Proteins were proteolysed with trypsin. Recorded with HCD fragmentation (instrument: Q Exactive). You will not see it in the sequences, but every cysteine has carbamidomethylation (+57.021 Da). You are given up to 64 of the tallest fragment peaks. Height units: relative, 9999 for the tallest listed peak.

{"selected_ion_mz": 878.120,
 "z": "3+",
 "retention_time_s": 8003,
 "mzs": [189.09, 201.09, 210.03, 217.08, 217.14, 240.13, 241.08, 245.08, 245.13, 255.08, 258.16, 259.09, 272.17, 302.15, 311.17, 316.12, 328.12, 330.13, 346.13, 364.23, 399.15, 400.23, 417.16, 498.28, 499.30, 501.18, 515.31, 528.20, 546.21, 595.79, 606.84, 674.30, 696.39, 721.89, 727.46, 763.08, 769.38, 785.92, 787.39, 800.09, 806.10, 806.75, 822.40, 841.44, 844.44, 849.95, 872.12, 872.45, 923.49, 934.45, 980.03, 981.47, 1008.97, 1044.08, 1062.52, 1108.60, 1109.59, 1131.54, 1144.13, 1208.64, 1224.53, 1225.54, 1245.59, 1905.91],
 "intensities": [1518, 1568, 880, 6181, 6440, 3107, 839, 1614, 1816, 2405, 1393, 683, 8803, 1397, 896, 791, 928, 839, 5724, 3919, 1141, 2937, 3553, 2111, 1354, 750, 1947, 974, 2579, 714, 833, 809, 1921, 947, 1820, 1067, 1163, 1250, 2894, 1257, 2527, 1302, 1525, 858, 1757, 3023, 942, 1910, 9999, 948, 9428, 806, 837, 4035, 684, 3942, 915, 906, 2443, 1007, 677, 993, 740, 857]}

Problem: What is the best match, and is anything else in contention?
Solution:
1. TDEAEKLFQQMVLQEDLVPSRR: 99%

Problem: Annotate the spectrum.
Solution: {"a2": 189.09, "int(EA)": 201.09, "b2": 217.08, "int(DE)": 245.08, "y4++": 258.16, "int(DEA)": 316.12, "b3-H2O": 328.12, "int(EAE)": 330.13, "b3": 346.13, "y6++": 364.23, "b4-H2O": 399.15, "b4": 417.16, "y4-NH3": 498.28, "y4": 515.31, "b5-H2O": 528.20, "b5": 546.21, "b10++": 595.79, "y10++": 606.84, "b6": 674.30, "y12++": 721.89, "y6": 727.46, "y19+++": 763.08, "b7-H2O": 769.38, "y13++": 785.92, "b7": 787.39, "y20+++": 806.10, "y14-NH3++": 841.44, "y21+++": 844.44, "y14++": 849.95, "precursor-H2O+++": 872.12, "precursor-NH3+++": 872.45, "y15++": 923.49, "b8": 934.45, "y16++": 980.03, "y17++": 1044.08, "b9": 1062.52, "y18++": 1108.60, "y19++": 1144.13, "y20++": 1208.64, "b16": 1905.91}